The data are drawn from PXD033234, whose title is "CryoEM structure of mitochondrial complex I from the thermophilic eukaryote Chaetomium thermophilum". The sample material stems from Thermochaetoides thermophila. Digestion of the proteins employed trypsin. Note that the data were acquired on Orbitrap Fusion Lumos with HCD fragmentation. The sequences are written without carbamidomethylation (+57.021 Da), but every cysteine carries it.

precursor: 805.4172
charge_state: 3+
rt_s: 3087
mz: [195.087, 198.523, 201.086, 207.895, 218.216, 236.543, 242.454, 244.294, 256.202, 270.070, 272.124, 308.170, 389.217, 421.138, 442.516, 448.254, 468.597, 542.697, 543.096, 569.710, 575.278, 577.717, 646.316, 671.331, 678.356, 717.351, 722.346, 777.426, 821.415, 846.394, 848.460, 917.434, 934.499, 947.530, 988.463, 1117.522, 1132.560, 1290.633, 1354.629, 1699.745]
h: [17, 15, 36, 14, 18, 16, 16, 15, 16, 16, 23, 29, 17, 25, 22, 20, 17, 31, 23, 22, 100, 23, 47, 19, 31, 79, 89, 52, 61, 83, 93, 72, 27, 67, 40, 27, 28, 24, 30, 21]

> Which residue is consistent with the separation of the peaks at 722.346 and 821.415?
The interval measures 99.069 and matches valine (V), residue mass 99.068.

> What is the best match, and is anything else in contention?
GHLLADAVAVIGTM[Oxidation]DLVFGEVDR
Confidence: 99%

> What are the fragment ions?
575.28 y5 | 848.46 b9 | 722.35 y6 | 947.53 b10 | 821.42 y7 | 777.43 b8 | 678.36 b7 | 1354.63 y12 | 308.17 b3 | 1132.56 y10-CH4SO | 934.50 y8 | 421.14 internal GTM[Oxidation]D | 1290.63 y12-CH4SO | 195.09 b2 | 389.22 y3

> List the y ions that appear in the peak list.
y3, y5, y6, y7, y8 and y12.

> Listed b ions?
b2, b3, b7, b8, b9 and b10.

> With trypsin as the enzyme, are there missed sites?
Count: 0.

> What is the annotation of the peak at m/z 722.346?
The ion y6 accounts for m/z 722.346: the last 6 residues (FGEVDR), charge 1+.